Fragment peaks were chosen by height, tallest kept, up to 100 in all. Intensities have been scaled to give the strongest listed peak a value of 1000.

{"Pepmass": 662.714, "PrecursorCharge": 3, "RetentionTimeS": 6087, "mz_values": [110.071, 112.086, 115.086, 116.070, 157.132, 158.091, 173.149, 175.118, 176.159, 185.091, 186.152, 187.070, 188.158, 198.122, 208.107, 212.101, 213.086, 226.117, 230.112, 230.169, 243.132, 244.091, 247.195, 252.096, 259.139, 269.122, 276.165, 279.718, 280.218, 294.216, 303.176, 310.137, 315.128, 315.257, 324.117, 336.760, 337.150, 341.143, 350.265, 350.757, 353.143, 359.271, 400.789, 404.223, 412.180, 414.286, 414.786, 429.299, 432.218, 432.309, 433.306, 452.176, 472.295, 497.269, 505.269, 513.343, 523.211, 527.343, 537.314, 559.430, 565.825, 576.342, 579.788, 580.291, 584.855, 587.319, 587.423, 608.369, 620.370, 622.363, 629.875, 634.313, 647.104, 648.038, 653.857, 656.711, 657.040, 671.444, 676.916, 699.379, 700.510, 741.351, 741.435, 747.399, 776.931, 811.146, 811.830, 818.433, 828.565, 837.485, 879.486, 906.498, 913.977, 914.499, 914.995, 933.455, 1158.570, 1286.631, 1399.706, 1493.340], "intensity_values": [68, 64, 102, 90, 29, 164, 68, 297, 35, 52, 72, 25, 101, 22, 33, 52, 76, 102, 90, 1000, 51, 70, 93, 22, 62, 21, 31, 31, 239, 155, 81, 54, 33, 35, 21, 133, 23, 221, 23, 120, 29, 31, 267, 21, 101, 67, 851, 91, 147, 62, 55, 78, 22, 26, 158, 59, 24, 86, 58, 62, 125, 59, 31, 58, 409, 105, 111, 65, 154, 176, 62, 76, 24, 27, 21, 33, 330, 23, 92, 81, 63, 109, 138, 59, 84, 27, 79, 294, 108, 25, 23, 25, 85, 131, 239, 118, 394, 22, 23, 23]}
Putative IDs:
1) (+229.16)-K(+229.16)LQPQDALETQTR, probability 99%
Modified residues: a TMT 6/10/11-plex tag on the N-terminus and a TMT 6/10/11-plex tag on K1 | Chemical formula: C80[13C]8H150N22[15N]2O27 | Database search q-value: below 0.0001 | Organism: Rattus norvegicus | Observed mass: 1985.120 Da | Order taken from the database: P4-Q5
Identified fragments: 112.09 = imm R-NH3; 158.09 = y1-NH3; 175.12 = y1; 187.07 = int. DA; 198.12 = int. QP-CO; 212.10 = int. TQ-H2O; 226.12 = int. QP; 230.11 = int. TQ; 230.17 = whole tag; 243.13 = int. LE; 244.09 = int. QD; 259.14 = y2-NH3; 276.17 = y2; 294.22 = b1²⁺; 315.13 = int. QDA; 341.14 = int. PQD; 350.76 = b2²⁺; 404.22 = y3; 412.18 = int. PQDA; 414.79 = b3²⁺; 505.27 = y4; 527.34 = b5²⁺; 559.43 = a1; 576.34 = b6-NH3²⁺; 579.79 = y10²⁺; 584.86 = b6²⁺; 587.42 = b1; 620.37 = b7²⁺; 634.31 = y5; 656.71 = p-H2O³⁺; 657.04 = p-NH3³⁺; 676.92 = b8²⁺; 700.51 = b2; 741.44 = b9²⁺; 747.40 = y6; 818.43 = y7; 828.57 = b3; 933.46 = y8; 1158.57 = y10; 1286.63 = y11; 1399.71 = y12

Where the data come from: The study's record names Mus musculus and Rattus norvegicus. Proteins digested with trypsin, TMT 10-plex labelled, pooled, high-pH RP fractionated; biotinylated (formerly S-nitrosated) peptides enriched by avidin affinity; nano-LC C18 on Orbitrap, data-dependent CID MS/MS. Digestion of the proteins employed trypsin. Instrument: Q Exactive HF.